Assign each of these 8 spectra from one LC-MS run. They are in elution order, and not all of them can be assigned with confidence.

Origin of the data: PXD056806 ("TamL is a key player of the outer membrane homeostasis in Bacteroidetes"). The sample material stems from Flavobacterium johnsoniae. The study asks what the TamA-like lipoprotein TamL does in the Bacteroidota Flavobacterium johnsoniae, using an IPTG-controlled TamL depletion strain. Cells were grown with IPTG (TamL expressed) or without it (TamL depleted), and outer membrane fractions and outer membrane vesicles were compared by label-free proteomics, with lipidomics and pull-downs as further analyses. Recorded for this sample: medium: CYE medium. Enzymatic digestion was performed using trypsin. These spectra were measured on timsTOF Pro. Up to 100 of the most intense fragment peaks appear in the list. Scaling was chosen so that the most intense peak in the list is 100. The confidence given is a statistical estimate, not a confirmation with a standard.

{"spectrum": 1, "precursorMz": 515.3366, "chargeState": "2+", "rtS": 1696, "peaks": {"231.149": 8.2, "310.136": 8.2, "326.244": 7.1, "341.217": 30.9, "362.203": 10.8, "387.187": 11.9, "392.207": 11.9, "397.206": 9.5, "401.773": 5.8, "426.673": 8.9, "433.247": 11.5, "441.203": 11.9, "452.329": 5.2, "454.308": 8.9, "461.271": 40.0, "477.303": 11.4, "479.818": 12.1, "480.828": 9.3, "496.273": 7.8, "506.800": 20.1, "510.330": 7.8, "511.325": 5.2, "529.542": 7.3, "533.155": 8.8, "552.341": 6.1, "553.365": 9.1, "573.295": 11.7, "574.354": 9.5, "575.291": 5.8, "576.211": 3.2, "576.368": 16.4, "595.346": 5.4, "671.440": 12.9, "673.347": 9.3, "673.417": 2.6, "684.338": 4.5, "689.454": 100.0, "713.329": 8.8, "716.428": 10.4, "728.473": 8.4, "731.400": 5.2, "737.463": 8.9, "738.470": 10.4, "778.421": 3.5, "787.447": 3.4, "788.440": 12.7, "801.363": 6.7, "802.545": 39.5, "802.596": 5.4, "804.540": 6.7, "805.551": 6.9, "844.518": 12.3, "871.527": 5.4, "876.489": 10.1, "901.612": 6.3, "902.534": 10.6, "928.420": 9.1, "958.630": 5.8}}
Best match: AGVIIVTTKK (0.99)
Peak assignments:
477.303 → y(4)
576.368 → y(5)
689.454 → y(6)
802.545 → y(7)
401.773 → y(7)^2
901.612 → y(8)
958.630 → y(9)
479.818 → y(9)^2
341.217 → b(4)
454.308 → b(5)
553.365 → b(6)
671.440 → y(6)-H2O
737.463 → b(8)-H2O
326.244 → int VII

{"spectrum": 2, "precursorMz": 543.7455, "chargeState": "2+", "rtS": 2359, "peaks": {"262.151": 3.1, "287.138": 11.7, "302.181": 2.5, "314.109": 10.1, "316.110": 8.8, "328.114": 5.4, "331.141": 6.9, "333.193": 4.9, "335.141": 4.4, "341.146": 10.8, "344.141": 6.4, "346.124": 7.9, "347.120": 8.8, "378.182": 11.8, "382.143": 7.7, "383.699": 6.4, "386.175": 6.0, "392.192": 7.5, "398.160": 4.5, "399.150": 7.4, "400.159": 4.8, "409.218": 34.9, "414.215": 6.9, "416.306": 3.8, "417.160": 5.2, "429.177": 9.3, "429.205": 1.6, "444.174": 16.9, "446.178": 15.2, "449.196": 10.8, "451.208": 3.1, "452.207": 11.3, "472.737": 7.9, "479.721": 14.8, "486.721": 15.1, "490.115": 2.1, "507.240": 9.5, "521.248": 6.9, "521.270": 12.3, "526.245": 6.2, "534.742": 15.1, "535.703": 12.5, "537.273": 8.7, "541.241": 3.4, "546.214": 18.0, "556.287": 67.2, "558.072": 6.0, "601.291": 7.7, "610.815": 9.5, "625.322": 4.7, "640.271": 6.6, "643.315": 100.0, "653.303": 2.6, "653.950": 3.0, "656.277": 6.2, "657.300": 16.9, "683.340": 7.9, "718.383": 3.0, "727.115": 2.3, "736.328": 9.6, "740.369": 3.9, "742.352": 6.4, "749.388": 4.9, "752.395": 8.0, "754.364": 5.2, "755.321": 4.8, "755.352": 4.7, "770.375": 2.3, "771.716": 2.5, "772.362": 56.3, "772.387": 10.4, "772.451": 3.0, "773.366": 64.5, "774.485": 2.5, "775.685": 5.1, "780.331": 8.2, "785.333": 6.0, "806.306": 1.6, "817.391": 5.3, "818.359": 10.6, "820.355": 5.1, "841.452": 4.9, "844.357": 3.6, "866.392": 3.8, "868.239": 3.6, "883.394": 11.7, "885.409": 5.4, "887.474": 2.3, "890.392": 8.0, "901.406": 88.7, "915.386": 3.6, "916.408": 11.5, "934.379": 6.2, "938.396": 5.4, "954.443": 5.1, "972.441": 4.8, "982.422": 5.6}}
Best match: GGAQ[+0.9840]ESFFSR (0.99)
Peak assignments:
262.151 → y(2)
409.218 → y(3)
556.287 → y(4)
643.315 → y(5)
772.362 → y(6)
901.406 → y(7)
451.208 → y(7)^2
972.441 → y(8)
486.721 → y(8)^2
444.174 → b(5)
392.192 → y(3)-NH3
883.394 → y(7)-H2O
954.443 → y(8)-H2O
534.742 → prec-H2O^2
328.114 → int Q[+0.9840]ES-H2O
346.124 → int Q[+0.9840]ES
417.160 → int AQ[+0.9840]ES

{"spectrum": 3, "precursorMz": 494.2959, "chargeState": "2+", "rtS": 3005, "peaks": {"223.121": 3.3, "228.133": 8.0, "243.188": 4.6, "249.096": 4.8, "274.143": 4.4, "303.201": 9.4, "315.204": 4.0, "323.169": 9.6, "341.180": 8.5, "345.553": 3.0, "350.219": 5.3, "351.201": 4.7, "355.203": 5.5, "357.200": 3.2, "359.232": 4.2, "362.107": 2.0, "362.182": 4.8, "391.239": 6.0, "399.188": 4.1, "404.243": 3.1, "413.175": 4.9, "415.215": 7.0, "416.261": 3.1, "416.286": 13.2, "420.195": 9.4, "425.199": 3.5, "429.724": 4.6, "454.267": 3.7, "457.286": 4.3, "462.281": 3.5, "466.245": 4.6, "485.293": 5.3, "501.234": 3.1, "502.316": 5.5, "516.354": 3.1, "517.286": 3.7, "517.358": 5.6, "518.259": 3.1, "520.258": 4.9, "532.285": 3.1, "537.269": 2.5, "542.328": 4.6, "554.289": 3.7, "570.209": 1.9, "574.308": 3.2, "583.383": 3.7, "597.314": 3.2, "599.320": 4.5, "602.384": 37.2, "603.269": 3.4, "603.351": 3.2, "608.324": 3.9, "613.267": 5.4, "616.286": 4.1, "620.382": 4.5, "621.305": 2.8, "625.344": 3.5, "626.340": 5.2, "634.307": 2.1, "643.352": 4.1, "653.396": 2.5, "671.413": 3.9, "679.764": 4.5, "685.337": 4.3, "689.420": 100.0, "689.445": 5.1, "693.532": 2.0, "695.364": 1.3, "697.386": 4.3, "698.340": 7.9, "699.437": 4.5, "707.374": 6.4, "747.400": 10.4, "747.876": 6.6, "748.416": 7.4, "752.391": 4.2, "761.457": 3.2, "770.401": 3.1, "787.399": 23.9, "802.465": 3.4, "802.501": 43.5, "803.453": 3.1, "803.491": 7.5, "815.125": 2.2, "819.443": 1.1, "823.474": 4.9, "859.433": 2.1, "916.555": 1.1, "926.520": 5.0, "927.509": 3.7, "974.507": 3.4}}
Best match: ANLSSVIGVK (0.99)
Peak assignments:
303.201 → y(3)
416.286 → y(4)
602.384 → y(6)
689.420 → y(7)
802.501 → y(8)
916.555 → y(9)
671.413 → y(7)-H2O
554.289 → b(6)-H2O
823.474 → b(9)-H2O
485.293 → prec-H2O^2

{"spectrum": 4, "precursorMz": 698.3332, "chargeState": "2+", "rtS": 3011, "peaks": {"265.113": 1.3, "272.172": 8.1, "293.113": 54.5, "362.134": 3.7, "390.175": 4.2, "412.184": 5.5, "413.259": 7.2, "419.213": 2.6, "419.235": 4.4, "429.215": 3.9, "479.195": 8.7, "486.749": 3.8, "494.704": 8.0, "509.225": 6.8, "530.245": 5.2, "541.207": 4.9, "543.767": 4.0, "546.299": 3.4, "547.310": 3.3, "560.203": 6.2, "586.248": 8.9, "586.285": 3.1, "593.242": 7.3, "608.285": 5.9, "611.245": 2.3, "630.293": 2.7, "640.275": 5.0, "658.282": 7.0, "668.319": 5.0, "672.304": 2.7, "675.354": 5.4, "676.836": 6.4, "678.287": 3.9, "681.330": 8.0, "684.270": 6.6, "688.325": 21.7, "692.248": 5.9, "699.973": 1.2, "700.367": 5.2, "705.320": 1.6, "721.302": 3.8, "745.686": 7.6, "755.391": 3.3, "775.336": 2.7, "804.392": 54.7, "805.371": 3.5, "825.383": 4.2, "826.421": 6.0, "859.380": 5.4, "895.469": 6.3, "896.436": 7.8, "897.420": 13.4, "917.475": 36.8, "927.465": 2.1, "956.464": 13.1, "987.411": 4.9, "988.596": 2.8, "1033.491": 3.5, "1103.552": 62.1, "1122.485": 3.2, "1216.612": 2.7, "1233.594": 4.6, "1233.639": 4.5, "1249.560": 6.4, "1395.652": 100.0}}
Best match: YEWLEEHYVK (0.99)
Peak assignments:
546.299 → y(4)
675.354 → y(5)
804.392 → y(6)
917.475 → y(7)
1103.552 → y(8)
293.113 → b(2)
479.195 → b(3)
987.411 → b(7)
1249.560 → b(9)
543.767 → y(8)-NH3^2
608.285 → y(9)-NH3^2
429.215 → int EWL

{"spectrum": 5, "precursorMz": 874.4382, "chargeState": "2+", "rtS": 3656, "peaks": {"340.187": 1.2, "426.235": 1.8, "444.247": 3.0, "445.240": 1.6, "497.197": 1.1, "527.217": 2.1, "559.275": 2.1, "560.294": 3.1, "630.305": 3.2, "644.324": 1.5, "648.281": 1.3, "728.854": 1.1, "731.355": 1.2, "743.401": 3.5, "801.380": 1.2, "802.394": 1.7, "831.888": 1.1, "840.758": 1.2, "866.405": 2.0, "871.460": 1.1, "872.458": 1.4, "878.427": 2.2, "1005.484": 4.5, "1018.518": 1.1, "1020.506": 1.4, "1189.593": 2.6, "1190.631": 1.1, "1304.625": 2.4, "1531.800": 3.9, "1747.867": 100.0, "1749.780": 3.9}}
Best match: SEKVDALQFGNPWEK (0.99)
Peak assignments:
1005.484 → y(8)
1304.625 → y(11)
1531.800 → y(13)
444.247 → b(4)
559.275 → b(5)
630.305 → b(6)
743.401 → b(7)
871.460 → b(8)
1018.518 → b(9)
1189.593 → b(11)
801.380 → b(14)^2
426.235 → b(4)-H2O
1747.867 → prec

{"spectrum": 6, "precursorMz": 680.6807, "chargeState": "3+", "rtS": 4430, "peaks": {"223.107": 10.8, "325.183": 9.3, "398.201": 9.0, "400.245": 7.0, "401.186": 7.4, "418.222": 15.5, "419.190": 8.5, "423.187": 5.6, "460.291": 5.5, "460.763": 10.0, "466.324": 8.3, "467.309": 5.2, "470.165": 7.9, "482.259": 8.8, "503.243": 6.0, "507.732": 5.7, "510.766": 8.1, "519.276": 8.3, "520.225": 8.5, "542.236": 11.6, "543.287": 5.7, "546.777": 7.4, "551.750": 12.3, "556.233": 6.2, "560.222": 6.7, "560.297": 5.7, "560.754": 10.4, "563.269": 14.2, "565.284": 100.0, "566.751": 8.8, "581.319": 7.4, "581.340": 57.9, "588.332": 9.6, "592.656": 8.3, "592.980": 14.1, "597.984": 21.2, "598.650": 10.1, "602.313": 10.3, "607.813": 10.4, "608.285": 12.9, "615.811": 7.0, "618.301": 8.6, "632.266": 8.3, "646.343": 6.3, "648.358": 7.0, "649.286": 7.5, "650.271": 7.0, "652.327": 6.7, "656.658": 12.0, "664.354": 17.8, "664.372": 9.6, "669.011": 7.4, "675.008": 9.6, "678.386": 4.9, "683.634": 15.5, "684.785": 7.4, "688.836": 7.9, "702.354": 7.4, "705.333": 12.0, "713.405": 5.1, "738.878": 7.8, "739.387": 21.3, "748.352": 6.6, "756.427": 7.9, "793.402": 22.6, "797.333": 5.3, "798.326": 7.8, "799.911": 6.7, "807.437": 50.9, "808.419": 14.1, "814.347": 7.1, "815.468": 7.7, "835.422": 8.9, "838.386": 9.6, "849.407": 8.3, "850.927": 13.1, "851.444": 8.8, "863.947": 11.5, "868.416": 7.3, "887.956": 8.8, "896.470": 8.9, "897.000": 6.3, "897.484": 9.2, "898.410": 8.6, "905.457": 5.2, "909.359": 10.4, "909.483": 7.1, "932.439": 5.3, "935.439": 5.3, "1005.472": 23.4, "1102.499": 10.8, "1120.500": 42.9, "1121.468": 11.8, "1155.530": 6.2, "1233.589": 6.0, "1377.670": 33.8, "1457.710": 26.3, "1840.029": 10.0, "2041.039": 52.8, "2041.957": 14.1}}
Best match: RLPVDPEIDET[-18.0106]EVFWGR (0.60); else RLPVDPEIDE[-18.0106]TEVFWGR (0.25); else RLPVDPEID[-18.0106]ETEVFWGR (0.05)
Same sequence; the site is what is uncertain.
Peak assignments under the best match:
418.222 → y(3)
565.284 → y(4)
664.354 → y(5)
793.402 → y(6)
1005.472 → y(8)
503.243 → y(8)^2
1120.500 → y(9)
560.754 → y(9)^2
1233.589 → y(10)
581.340 → b(5)
678.386 → b(6)
807.437 → b(7)
460.763 → b(8)^2
688.836 → b(12)^2
401.186 → y(3)-NH3
1102.499 → y(9)-H2O
551.750 → y(9)-H2O^2
608.285 → y(10)-H2O^2
615.811 → b(11)-NH3^2
1457.710 → b(13)-H2O
675.008 → prec-NH3^3

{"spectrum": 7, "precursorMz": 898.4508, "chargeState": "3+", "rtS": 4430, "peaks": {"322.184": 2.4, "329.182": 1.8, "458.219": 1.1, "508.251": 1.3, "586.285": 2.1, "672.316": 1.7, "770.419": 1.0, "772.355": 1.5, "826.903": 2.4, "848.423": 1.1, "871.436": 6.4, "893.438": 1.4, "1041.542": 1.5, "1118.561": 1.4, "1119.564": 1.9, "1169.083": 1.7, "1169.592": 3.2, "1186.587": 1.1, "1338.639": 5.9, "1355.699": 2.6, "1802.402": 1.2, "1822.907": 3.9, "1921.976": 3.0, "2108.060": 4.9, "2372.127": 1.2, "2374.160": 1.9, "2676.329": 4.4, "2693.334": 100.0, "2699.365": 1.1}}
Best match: AN[+0.9840]GLTQWVGIKDAPQNQSLYADFR (0.85)
Peak assignments:
322.184 → y(2)
508.251 → y(4)
1338.639 → y(11)
826.903 → y(14)^2
1921.976 → y(17)
2108.060 → y(18)
1118.561 → y(19)^2
1169.083 → y(20)^2
458.219 → b(5)
586.285 → b(6)
772.355 → b(7)
871.436 → b(8)
1041.542 → b(10)
1355.699 → b(13)
1822.907 → b(17)
2372.127 → b(22)
1186.587 → b(22)^2
2693.334 → prec
329.182 → int QSL
1169.592 → y(20)^2 M+1

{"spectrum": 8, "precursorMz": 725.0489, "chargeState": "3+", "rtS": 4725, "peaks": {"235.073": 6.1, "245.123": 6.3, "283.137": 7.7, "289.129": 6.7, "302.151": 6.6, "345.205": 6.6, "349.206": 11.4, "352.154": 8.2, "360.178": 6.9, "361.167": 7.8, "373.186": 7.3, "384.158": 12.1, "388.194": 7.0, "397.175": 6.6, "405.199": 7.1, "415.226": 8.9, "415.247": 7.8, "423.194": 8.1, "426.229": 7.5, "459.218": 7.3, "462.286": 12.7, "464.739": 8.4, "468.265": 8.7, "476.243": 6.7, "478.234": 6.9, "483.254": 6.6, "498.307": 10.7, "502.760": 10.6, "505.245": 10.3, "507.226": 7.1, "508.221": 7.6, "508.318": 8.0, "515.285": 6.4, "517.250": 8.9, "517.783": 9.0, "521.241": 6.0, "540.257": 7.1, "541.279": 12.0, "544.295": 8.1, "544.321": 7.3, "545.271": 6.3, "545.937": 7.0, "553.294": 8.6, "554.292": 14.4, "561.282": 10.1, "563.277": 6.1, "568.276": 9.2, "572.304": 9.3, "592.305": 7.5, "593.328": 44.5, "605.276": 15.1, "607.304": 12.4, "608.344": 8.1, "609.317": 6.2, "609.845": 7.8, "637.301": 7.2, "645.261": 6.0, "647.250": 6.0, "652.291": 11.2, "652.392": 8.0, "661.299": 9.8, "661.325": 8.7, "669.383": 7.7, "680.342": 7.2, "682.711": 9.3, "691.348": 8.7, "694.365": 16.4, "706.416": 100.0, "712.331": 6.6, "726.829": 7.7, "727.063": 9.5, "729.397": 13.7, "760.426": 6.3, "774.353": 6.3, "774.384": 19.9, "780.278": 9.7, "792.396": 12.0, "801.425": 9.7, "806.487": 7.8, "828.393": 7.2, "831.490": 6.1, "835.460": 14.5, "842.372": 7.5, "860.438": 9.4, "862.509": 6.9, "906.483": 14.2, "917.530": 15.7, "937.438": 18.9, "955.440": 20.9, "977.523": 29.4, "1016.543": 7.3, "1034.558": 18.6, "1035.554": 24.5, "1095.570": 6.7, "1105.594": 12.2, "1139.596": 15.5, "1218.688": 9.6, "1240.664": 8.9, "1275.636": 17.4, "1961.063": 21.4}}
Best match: GATASALYGYLAGN[+0.9840]GVLMITTK (0.99)
Peak assignments:
349.206 → y(3)
462.286 → y(4)
593.328 → y(5)
706.416 → y(6)
862.509 → y(8)
977.523 → y(9)
1034.558 → y(10)
517.783 → y(10)^2
1105.594 → y(11)
553.294 → y(11)^2
1218.688 → y(12)
609.845 → y(12)^2
801.425 → y(15)^2
459.218 → b(6)
572.304 → b(7)
792.396 → b(9)
955.440 → b(10)
345.205 → y(6)-NH3^2
1016.543 → y(10)-H2O
544.295 → y(11)-H2O^2
283.137 → b(4)-H2O
554.292 → b(7)-H2O
774.384 → b(9)-H2O
937.438 → b(10)-H2O
384.158 → int YGY